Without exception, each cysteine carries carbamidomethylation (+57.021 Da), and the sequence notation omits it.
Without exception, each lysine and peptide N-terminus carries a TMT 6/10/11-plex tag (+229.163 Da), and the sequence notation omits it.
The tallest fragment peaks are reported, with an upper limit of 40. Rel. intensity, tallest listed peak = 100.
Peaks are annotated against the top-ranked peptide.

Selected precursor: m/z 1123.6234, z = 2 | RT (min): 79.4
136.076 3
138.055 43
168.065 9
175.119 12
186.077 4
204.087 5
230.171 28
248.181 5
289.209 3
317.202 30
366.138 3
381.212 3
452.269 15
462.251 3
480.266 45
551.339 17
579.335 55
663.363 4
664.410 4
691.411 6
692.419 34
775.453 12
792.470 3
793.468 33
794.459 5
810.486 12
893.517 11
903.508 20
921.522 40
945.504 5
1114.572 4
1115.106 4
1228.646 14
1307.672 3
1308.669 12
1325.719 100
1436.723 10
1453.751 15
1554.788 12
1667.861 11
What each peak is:
| m/z | ion |
|---|---|
| 175.119 | y1 +R |
| 945.504 | y9 |
| 1325.719 | y13 |
| 663.363 | y13++ |
| 317.202 | b1 +S |
| 480.266 | b2 +Y |
| 579.335 | b3 +V |
| 692.419 | b4 +L |
| 793.468 | b5 +T |
| 921.522 | b6 +Q |
| 462.251 | b2-H2O |
| 775.453 | b5-H2O |
| 903.508 | b6-H2O |
| 289.209 | a1 |
| 452.269 | a2 |
| 551.339 | a3 |
| 1115.106 | precursor-NH3++ |
| 381.212 | internal-PPSV |
| 136.076 | Imm-Y |
| 230.171 | intact tag |
Interpretation: SYVLTQPPSVSVNLGQTAR (secure)
PTMs: only the fixed ones
Molecular formula: C96[13C]4H165N26[15N]O31
Calculated mass: 2245.2269 Da
Error: +2.4 ppm
Matched intensity: 71%
Cleavages seen: 8 of 18
Order taken from the database: P7-V10, S11-A18

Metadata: The analysed material came from Felis catus. The study looks for serum protein biomarkers of feline primary cardiomyopathy with congestive heart failure. Serum from cats with cardiomyopathy and congestive heart failure, cats with asymptomatic cardiomyopathy and healthy cats was compared by TMT-based quantitative proteomics. Each run is a TMT sixplex pool of five samples plus a pooled internal standard. Conditions of this sample: material: serum. The proteins had been digested by trypsin. The peptides were measured on Q Exactive.